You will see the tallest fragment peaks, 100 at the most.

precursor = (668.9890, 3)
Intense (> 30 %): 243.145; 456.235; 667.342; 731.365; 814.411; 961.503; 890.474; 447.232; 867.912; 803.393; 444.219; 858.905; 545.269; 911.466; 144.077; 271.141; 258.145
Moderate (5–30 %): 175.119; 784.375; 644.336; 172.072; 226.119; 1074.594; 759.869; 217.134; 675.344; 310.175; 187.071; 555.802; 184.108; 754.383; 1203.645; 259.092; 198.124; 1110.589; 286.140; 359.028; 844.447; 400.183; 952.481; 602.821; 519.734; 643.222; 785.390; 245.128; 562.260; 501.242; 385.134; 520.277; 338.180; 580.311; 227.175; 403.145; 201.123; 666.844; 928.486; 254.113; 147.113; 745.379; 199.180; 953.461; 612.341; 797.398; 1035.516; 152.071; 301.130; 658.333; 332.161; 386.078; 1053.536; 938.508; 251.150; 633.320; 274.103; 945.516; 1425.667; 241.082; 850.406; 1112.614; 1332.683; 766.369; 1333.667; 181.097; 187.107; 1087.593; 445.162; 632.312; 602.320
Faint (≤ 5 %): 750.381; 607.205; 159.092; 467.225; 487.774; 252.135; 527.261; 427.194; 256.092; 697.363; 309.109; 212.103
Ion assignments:
147.113  y1
310.175  y2
447.232  y3
562.260  y4
675.344  y5
338.180  y5^2
890.474  y7
961.503  y8
1074.594  y9
1203.645  y10
602.320  y10^2
1332.683  y11
666.844  y11^2
731.365  y12^2
759.869  y13^2
803.393  y14^2
867.912  y15^2
172.072  b1
271.141  b2
400.183  b3
658.333  y11-17^2
858.905  y15-18^2
254.113  b2-17
1425.667  b13-18
144.077  a1
243.145  a2
256.092  ESG-18 internal
274.103  ESG internal
403.145  ESGE internal
Potential peptides:
* (+57.02)-NVESGEEELASKLDHYK: good
Modified residues: carbamidomethylation on the N-terminus | Molecular formula: C85H133N23O33 | Matched intensity: 41% | Backbone bonds with an ion: 15 of 16 | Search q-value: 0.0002 | Source protein: Serine/threonine-protein phosphatase PGAM5, mitochondrial (PGAM5, Q96HS1) | Location: 77-93 | Measured neutral mass: 2003.945 Da | Order taken from the database: S11-K12

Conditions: Biological source: Homo sapiens. Sample conditions: strain: HEK293T; material: cells; treatment: paclitaxel (mitotic arrest); time: mitosis; medium: DMEM with 10% fetal bovine serum; extract: anti-FLAG immunoprecipitation, in-gel digest. Peptides were generated by digestion with trypsin. Mass spectrometer: Q Exactive HF. Fragmentation method: HCD.